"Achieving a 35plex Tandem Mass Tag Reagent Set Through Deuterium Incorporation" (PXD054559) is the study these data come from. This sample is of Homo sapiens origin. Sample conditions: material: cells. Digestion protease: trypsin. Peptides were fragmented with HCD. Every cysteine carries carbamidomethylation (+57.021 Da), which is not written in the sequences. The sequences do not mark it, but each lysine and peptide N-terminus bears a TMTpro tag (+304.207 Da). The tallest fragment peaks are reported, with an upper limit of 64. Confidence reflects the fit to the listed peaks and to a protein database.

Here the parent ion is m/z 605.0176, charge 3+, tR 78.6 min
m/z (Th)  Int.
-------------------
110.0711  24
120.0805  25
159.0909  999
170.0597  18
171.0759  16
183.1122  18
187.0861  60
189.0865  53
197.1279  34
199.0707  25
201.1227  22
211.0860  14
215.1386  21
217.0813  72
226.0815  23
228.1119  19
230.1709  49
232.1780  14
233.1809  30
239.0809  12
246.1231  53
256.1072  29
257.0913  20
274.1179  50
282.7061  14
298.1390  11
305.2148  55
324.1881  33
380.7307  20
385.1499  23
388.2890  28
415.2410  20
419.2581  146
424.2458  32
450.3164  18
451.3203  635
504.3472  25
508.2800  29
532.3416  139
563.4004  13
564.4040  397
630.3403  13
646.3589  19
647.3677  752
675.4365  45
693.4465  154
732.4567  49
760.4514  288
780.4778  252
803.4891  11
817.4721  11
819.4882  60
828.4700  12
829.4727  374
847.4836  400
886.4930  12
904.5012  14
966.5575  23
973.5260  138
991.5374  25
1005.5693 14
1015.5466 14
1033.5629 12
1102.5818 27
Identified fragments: 451.3203 -> y1 | 564.4040 -> y2 | 282.7061 -> y2^2 | 693.4465 -> y3 | 780.4778 -> y4 | 966.5575 -> y5 | 419.2581 -> b1 | 532.3416 -> b2 | 647.3677 -> b3 | 760.4514 -> b4 | 847.4836 -> b5 | 1033.5629 -> b6 | 675.4365 -> y3-H2O | 630.3403 -> b3-NH3 | 829.4727 -> b5-H2O | 1015.5466 -> b6-H2O | 1102.5818 -> b7-H2O | 504.3472 -> a2 | 732.4567 -> a4 | 819.4882 -> a5 | 1005.5693 -> a6 | 183.1122 -> LS-H2O internal | 189.0865 -> SE-CO internal | 199.0707 -> SE-H2O internal | 201.1227 -> LS internal | 217.0813 -> SE internal | 246.1231 -> SW-CO internal | 256.1072 -> SW-H2O internal | 274.1179 -> SW internal | 159.0909 -> W immonium | 305.2148 -> intact tag
Peptide call: NLDLSWSELK
Est. probability: 0.99
Other possibilities: nothing close
Chemical formula: C70[13C]14H135N15[15N]4O24; Precursor error: +1.7 ppm; Intensity explained: 86%; Bonds covered: 9 of 9; Protein: Nuclear pore complex protein Nup160 (NUP160, Q12769); Protein positions: 486-495; Observed mass: 1812.031 Da